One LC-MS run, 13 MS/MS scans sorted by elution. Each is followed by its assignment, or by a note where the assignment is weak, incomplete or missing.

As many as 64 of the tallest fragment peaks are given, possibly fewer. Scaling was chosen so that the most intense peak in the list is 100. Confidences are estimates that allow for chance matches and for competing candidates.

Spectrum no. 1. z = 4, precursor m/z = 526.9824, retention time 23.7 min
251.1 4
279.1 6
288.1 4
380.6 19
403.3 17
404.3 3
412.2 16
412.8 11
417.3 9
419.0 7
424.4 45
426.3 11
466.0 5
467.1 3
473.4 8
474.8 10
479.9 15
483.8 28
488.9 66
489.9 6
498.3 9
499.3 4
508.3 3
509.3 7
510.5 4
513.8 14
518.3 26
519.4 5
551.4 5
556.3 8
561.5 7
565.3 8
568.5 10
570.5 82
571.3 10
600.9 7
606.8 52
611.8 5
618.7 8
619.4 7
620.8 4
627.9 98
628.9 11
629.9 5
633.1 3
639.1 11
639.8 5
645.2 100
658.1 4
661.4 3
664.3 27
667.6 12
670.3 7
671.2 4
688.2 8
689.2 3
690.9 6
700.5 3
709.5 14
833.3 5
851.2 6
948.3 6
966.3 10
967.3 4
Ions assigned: 288.1 [b3], 380.6 [y9+++], 403.3 [b4], 424.4 [y7++], 426.3 [b7++], 474.8 [b8-H2O++], 479.9 [y8-H2O++], 483.8 [b8++], 488.9 [y8++], 556.3 [b9-H2O++], 565.3 [b9++], 568.5 [y13+++], 570.5 [y9++], 606.8 [y14+++], 627.9 [y10++], 645.2 [y15+++], 664.3 [y16+++], 670.3 [b6-H2O], 688.2 [b6], 689.2 [b6 M+1], 709.5 [y11++], 833.3 [b7-H2O], 948.3 [b8-H2O], 966.3 [b8], 967.3 [b8 M+1]
Ranked matches:
- N[Deamidated]GDDREYDYETNIDTKR	0.95
Mods: deamidation on N1 | Theoretical neutral mass: 2103.8981 Da | Protein: UPF0182 protein Rv3193c (Rv3193c, P9WFL3) | Position in protein: 510-526

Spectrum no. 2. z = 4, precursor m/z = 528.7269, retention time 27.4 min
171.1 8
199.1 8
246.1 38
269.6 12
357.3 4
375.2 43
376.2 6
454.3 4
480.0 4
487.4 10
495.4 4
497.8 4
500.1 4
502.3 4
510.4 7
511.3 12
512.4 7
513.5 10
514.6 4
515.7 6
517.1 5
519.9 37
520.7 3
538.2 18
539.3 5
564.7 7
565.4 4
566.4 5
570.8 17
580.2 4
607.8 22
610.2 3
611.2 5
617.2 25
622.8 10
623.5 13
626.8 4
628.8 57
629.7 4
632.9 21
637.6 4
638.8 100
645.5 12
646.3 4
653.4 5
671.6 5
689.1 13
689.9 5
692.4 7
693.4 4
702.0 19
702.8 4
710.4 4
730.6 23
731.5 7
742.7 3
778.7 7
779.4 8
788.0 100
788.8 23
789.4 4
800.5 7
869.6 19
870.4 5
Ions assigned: nothing assigned
Ranked matches: unassigned

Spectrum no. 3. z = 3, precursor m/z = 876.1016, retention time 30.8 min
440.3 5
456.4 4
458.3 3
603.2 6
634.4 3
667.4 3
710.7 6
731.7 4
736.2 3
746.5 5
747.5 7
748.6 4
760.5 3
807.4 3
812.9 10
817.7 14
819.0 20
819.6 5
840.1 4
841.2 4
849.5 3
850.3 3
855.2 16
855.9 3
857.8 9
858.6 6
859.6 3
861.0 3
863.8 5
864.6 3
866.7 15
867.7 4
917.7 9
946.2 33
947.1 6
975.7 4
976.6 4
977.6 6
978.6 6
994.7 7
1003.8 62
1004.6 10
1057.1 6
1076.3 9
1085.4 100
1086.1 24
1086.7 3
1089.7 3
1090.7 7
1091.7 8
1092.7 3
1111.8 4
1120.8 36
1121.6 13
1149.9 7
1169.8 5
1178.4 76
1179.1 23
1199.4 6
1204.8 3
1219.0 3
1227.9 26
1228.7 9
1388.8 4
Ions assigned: 440.3 [b5-H2O], 456.4 [y4], 458.3 [b5], 736.2 [b7], 812.9 [y21-H2O+++], 817.7 [y13++], 819.0 [y21+++], 917.7 [y15++], 946.2 [y16++], 1003.8 [y17++], 1085.4 [y18++], 1086.1 [b19++], 1120.8 [y19++], 1178.4 [y20++], 1227.9 [y21++]
Ranked matches:
- ATVDAYDGTVTLYQQDEK[Carbamidomethyl]DPVLK	0.30
- ATVDAYDGTVTLYQQDE[Carbamidomethyl]KDPVLK	0.20
- ATVDAYDGTVTLYQQDEKD[Carbamidomethyl]PVLK	0.15
- ATVDAYDGTVTLYQQD[Carbamidomethyl]EKDPVLK	0.10
- something unlisted	0.25

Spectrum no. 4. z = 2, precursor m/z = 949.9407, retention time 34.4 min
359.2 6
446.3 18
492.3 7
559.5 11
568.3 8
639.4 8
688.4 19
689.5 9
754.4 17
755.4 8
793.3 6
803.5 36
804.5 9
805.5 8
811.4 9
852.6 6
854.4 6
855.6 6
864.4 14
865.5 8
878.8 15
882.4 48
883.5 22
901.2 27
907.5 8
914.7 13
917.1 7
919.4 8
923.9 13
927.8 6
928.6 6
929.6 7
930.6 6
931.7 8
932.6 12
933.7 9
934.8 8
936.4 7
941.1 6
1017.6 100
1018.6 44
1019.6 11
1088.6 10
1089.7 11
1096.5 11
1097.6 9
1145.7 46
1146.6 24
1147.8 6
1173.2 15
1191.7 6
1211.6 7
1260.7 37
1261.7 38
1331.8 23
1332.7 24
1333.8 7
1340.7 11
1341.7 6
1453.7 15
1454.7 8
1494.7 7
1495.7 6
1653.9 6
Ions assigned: 359.2 [y3], 446.3 [y4], 559.5 [y5], 568.3 [b5], 639.4 [b6], 688.4 [y6], 689.5 [y6 M+1], 754.4 [b7], 755.4 [b7 M+1], 793.3 [b8-H2O], 803.5 [y7], 804.5 [y7 M+1], 811.4 [b8], 854.4 [a9], 864.4 [b9-H2O], 865.5 [b9-H2O M+1], 878.8 [y16++], 882.4 [b9], 883.5 [b9 M+1], 914.7 [y17++], 929.6 [y8-NH3], 930.6 [y8-NH3 M+1], 936.4 [b10-NH3], 941.1 [prec-H2O++], 1017.6 [y9], 1018.6 [y9 M+1], 1088.6 [y10], 1096.5 [b11], 1097.6 [b11 M+1], 1145.7 [y11], 1146.6 [y11 M+1], 1211.6 [b12], 1260.7 [y12], 1331.8 [y13], 1332.7 [y13 M+1], 1340.7 [b13], 1341.7 [b13 M+1], 1453.7 [b14], 1454.7 [b14 M+1], 1494.7 [y14], 1495.7 [y14 M+1], 1653.9 [b16]
Ranked matches:
- AAFDYADGAAE[Methyl]DELSIAR	0.90
Mods: methylation on E11 | Theoretical neutral mass: 1897.8694 Da | Protein: Putative L-lactate dehydrogenase (lldD2, A0A5R1ZC78) | Position in protein: 51-68

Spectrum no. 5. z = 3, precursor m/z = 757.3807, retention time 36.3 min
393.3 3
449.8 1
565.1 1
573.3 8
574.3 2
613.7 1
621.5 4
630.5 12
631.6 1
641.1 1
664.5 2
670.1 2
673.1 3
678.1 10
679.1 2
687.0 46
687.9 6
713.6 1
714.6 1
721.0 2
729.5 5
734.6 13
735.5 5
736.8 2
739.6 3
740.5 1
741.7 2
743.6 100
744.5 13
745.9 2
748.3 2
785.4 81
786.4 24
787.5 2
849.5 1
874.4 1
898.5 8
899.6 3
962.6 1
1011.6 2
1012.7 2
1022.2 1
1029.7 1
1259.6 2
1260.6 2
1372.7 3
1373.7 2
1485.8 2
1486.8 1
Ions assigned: 393.3 [y7++], 573.3 [y5], 574.3 [y5 M+1], 621.5 [b11-H2O++], 630.5 [b11++], 678.1 [b12-H2O++], 687.0 [b12++], 729.5 [y13++], 734.6 [b13-H2O++], 743.6 [b13++], 785.4 [y7], 786.4 [y7 M+1], 898.5 [y8], 899.6 [y8 M+1], 1259.6 [b11], 1260.6 [b11 M+1], 1372.7 [b12], 1373.7 [b12 M+1], 1485.8 [b13], 1486.8 [b13 M+1]
Ranked matches:
- GFQSIHE[Methyl]SDMLLLPDPETAR	0.30
- GFQSIHESD[Methyl]MLLLPDPETAR	0.05
- something unlisted	0.65

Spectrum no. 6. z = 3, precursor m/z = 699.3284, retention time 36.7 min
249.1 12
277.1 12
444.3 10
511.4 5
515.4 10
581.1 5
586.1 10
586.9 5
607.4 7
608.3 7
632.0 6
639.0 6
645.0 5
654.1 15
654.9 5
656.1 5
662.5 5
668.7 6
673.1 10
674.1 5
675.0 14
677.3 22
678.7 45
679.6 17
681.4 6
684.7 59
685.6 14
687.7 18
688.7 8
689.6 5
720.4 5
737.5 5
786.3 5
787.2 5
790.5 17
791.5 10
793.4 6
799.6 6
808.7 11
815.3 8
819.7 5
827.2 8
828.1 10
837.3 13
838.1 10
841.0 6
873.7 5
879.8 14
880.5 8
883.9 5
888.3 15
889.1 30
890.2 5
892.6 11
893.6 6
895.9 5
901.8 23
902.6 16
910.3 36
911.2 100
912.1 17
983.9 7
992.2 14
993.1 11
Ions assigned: 249.1 [a2], 277.1 [b2], 444.3 [y4], 515.4 [y5], 654.1 [y12++], 677.3 [b6], 678.7 [y6], 679.6 [y6 M+1], 790.5 [b7], 808.7 [y15++], 837.3 [y16++], 910.3 [y17++], 992.2 [y18++]
Ranked matches:
- IYFGPVISNTSADYAIVGR with an iron(III) ion in place of three protons (+52.911 Da) (unlocalised)	0.90
Protein: UPF0182 protein Rv3193c (Rv3193c, P9WFL3) | Position in protein: 491-509

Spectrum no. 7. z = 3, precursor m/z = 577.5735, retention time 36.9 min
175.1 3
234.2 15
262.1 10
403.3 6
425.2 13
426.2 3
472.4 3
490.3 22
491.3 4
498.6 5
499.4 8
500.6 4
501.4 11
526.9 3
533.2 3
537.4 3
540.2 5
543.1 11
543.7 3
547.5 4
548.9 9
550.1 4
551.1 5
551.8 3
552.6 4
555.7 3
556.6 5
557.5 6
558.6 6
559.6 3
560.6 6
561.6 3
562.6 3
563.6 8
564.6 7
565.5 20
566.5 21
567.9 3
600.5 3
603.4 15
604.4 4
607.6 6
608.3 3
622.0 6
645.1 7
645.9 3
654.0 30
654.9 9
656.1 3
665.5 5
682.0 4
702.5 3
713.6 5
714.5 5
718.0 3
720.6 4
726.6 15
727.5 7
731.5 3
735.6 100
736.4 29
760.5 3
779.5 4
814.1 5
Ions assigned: 175.1 [y1], 234.2 [a2], 262.1 [b2], 403.3 [y3], 425.2 [b3], 426.2 [b3 M+1], 490.3 [y4], 491.3 [y4 M+1], 603.4 [y5], 604.4 [y5 M+1], 654.0 [y10++], 731.5 [y6], 735.6 [y11++]
Ranked matches:
- NFYYFPDQLSIDR + an iron(III) ion in place of three protons (+52.911 Da) (site open)	0.90
Protein: UPF0182 protein Rv3193c (Rv3193c, P9WFL3) | Position in protein: 388-400

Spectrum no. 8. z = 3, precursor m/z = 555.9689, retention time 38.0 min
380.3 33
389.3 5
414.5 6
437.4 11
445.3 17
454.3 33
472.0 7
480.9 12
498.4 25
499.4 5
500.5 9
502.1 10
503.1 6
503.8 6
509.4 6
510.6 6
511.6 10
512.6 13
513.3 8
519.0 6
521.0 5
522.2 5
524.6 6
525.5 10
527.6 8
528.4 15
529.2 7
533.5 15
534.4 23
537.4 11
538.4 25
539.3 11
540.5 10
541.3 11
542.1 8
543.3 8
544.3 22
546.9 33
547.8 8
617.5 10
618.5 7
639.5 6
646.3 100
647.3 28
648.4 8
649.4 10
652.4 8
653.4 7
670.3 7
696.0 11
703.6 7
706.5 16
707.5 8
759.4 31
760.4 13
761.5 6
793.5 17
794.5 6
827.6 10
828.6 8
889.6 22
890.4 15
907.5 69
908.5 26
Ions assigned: nothing assigned
Ranked matches: none found

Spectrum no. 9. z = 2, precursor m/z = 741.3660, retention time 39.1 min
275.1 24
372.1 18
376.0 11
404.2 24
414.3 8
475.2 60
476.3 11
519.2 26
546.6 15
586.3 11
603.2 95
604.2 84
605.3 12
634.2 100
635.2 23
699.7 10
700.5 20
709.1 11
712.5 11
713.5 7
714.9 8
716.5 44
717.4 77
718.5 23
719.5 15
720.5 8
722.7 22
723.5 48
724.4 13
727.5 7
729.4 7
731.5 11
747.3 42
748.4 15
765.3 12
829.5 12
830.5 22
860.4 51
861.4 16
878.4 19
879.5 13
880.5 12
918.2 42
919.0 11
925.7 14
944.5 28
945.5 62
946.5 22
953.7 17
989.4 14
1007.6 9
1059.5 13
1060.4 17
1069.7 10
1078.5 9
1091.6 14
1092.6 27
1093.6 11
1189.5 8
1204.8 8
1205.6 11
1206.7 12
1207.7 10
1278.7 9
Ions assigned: 275.1 [y3], 372.1 [b3-H2O], 404.2 [y4], 475.2 [y5], 476.3 [y5 M+1], 519.2 [b4-H2O], 603.2 [y11++], 634.2 [b5-H2O], 635.2 [b5-H2O M+1], 717.4 [y7], 718.5 [y7 M+1], 747.3 [b6-H2O], 748.4 [b6-H2O M+1], 765.3 [b6], 830.5 [y8], 860.4 [b7-H2O], 861.4 [b7-H2O M+1], 878.4 [b7], 879.5 [b7 M+1], 945.5 [y9], 946.5 [y9 M+1], 989.4 [b8-H2O], 1007.6 [b8], 1060.4 [b9-H2O], 1078.5 [b9], 1092.6 [y10], 1093.6 [y10 M+1], 1189.5 [b10-H2O], 1205.6 [y11], 1278.7 [b11]
Ranked matches:
- EFLM[Oxidation]DLLQ[Deamidated]AEAGK	0.99
Mods: oxidation on M4 and deamidation on Q8 | Theoretical neutral mass: 1480.7119 Da | Protein: Putative succinate-semialdehyde dehydrogenase [NADP(+)] 2 (gabD2, P9WNX7) | Position in protein: 87-99

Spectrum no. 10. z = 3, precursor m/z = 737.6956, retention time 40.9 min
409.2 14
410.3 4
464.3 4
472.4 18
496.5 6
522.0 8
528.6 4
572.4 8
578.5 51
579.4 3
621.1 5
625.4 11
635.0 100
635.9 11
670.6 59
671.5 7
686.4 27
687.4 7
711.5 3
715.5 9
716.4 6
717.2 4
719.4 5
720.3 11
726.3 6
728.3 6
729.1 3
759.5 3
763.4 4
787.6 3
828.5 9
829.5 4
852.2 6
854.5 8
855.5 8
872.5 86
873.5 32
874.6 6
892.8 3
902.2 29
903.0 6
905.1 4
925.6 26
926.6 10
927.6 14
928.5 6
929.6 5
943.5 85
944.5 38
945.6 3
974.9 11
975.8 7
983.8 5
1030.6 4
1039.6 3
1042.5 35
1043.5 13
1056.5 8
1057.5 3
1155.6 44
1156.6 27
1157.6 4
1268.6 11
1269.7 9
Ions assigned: 409.2 [y3], 410.3 [y3 M+1], 472.4 [y8++], 522.0 [b9++], 572.4 [y4], 578.5 [b10++], 635.0 [b11++], 670.6 [b12++], 686.4 [y5], 687.4 [y5 M+1], 715.5 [b6], 763.4 [b14++], 828.5 [b7], 829.5 [b7 M+1], 854.5 [y7-H2O], 872.5 [y7], 873.5 [y7 M+1], 902.2 [b16++], 927.6 [b8], 928.5 [b8 M+1], 943.5 [y8], 944.5 [y8 M+1], 1039.6 [y9-NH3], 1042.5 [b9], 1043.5 [b9 M+1], 1056.5 [y9], 1057.5 [y9 M+1], 1155.6 [b10], 1156.6 [b10 M+1], 1268.6 [b11], 1269.7 [b11 M+1]
Ranked matches:
- WAAQEEIVDLIAN[Deamidated]ANYYAR	0.95
Mods: deamidation on N13 | Theoretical neutral mass: 2210.0644 Da | Protein: Putative succinate-semialdehyde dehydrogenase [NADP(+)] 2 (gabD2, P9WNX7) | Position in protein: 102-120

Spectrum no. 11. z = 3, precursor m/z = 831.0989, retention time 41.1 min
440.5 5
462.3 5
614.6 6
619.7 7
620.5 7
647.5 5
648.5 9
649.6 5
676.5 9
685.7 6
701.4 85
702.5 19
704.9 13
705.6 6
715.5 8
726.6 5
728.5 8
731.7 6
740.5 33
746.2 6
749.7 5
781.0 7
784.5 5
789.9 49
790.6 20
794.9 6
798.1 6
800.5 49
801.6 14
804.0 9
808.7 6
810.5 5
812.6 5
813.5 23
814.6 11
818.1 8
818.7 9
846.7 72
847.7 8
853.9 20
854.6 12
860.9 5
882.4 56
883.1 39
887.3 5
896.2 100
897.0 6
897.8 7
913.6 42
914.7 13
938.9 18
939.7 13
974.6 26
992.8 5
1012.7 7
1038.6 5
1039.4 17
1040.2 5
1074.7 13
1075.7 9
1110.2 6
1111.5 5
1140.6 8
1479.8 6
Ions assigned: 676.5 [b12++], 701.4 [y6], 702.5 [y6 M+1], 704.9 [b13++], 740.5 [b14++], 781.0 [b15-H2O++], 789.9 [b15++], 800.5 [y7], 801.6 [y7 M+1], 846.7 [b16++], 896.2 [b17++], 913.6 [y8], 914.7 [y8 M+1], 1012.7 [y9], 1140.6 [y11], 1479.8 [b14]
Ranked matches:
- [Carbamidomethyl]-ELTADPLVDQVIGAVIVPDQGER	0.20
- ELTADPLVD[Carbamidomethyl]QVIGAVIVPDQGER	0.10
- ELTAD[Carbamidomethyl]PLVDQVIGAVIVPDQGER	0.05
- something unlisted	0.65

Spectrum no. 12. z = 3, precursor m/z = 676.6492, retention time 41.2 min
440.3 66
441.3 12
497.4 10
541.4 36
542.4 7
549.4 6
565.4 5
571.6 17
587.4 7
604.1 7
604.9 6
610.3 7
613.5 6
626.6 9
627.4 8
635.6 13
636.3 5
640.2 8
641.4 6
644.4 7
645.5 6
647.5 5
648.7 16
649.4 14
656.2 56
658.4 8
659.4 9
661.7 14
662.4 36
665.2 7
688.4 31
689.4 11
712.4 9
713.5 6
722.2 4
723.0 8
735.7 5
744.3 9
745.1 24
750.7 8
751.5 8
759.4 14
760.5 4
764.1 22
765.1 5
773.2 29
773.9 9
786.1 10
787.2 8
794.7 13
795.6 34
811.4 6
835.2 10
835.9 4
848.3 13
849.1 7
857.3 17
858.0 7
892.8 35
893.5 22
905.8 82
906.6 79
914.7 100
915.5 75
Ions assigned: 440.3 [y4], 441.3 [y4 M+1], 541.4 [y5], 542.4 [y5 M+1], 571.6 [y10++], 627.4 [b6], 688.4 [y6], 689.4 [y6 M+1], 712.4 [a7], 744.3 [b13++], 759.4 [y7], 760.5 [y7 M+1], 786.1 [b14-H2O++], 857.3 [y15++], 914.7 [y16++]
Ranked matches:
- TVDPDVLFLSEAFTPPAR and an iron(III) ion in place of three protons (+52.911 Da), position not fixed by the fragments	0.90
Protein: Alpha-1,4-glucan:maltose-1-phosphate maltosyltransferase (glgE, P9WQ17) | Position in protein: 437-454

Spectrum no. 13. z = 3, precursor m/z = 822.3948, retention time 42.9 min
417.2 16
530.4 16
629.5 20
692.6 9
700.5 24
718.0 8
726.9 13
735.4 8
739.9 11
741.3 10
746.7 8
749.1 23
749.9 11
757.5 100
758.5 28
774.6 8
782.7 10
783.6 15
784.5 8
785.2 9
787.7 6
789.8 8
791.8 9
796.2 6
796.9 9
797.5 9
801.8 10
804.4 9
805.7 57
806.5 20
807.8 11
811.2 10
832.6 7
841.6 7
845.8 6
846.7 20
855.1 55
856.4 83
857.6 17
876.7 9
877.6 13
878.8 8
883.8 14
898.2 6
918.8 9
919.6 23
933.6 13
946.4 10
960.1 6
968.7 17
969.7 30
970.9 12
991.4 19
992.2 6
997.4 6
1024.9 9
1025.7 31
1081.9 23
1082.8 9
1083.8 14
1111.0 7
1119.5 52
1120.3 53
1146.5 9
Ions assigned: nothing assigned
Ranked matches: unidentified

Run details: Origin (species): Mycobacterium tuberculosis variant bovis BCG. The sample: strain: BCG; material: membrane vesicles; extract: SDS-PAGE in-gel tryptic digest. Digestion: trypsin. Mass spectrometer used: LTQ Orbitrap Velos Pro. Low-resolution MS/MS; allow 0.5 m/z on fragment masses.